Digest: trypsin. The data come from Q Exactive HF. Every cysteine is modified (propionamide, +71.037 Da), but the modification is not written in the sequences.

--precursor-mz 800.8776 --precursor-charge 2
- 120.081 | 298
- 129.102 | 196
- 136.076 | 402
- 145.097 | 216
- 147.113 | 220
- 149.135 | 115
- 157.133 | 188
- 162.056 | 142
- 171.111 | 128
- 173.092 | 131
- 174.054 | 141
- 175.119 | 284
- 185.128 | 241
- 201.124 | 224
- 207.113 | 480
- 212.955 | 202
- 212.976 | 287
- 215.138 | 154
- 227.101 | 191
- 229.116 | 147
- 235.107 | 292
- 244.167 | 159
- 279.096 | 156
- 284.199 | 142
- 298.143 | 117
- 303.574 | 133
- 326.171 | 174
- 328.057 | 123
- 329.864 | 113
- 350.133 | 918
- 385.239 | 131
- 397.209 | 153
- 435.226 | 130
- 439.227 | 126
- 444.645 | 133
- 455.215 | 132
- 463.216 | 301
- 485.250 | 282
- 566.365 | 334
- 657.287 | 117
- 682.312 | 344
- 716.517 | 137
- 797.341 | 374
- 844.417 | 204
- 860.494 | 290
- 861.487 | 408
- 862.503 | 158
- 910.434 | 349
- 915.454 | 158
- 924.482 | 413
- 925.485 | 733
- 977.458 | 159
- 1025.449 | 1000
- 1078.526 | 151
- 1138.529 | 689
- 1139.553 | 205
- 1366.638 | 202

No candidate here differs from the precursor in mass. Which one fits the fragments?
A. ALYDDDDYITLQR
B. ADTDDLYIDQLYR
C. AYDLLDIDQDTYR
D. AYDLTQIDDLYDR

C
Matched b and y ions stand at 4 for A, 1 for B, 11 for C and 7 for D.

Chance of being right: 0.99
Interpreted peaks:
ion	m/z
Y immonium	136.076
y1	175.119
a2	207.113
b2	235.107
b3	350.133
y3	439.227
b4	463.216
y5	682.312
y6	797.341
y7	910.434
y8	1025.449
y9	1138.529
y11	1366.638